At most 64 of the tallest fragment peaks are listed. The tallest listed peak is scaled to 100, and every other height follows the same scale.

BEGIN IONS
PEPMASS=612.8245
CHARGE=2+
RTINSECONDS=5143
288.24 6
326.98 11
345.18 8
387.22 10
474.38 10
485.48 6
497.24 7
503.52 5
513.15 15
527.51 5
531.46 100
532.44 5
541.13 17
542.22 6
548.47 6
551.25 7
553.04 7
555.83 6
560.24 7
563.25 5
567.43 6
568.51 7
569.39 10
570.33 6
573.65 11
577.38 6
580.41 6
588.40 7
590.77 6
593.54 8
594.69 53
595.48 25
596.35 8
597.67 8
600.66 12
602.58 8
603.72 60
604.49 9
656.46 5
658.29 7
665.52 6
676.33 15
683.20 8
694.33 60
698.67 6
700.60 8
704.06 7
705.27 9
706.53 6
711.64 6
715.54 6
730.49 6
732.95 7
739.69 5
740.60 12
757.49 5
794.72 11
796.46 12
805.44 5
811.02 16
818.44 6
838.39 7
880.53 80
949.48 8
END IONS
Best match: GSSIWYGSVLR
Assignment confidence: high, 99%
Not ruled out: none in contention
Modifications: none
Formula: C56H85N15O16
Monoisotopic mass: 1223.6299 Da
Precursor mass error: +3.7 ppm
Share of listed intensity explained: 47%
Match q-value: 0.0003
Source protein: Gamma carbonic anhydrase 2 (KIW84_050530, A0A9D4WJY9)
Taxon: Pisum sativum
Neutral mass: 1223.634 Da
Identified fragments: 288.24 [y2], 387.22 [y3], 474.38 [y4], 531.46 [y5], 880.53 [y7], 541.13 [y9++], 345.18 [b4], 838.39 [b8], 513.15 [b5-H2O or y5-H2O], 676.33 [b6-H2O or y6-H2O], 694.33 [y6 or b6], 603.72 [precursor-H2O++], 532.44 [y5 isotope]

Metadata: Organism of origin: Lathyrus oleraceus. The study compares root proteome responses of a highly symbiotically responsive pea genotype (k-8274) and a low-responsive genotype (k-3358) grown in non-sterile soil. Plants were left uninoculated, given mineral nitrogen, inoculated with rhizobia, or co-inoculated with rhizobia and arbuscular mycorrhizal fungi, and roots were harvested after four weeks. This deposit holds only a subset of runs (control and rhizobia plus AMF). Sample conditions: strain: k-3358 (low responsive); material: root; treatment: non-inoculated control; time: 4 weeks growth; medium: non-sterile soil. The sample was digested using trypsin. MS instrument: LTQ Orbitrap | fragmentation: CID. Fragment m/z values are accurate only to about 0.5.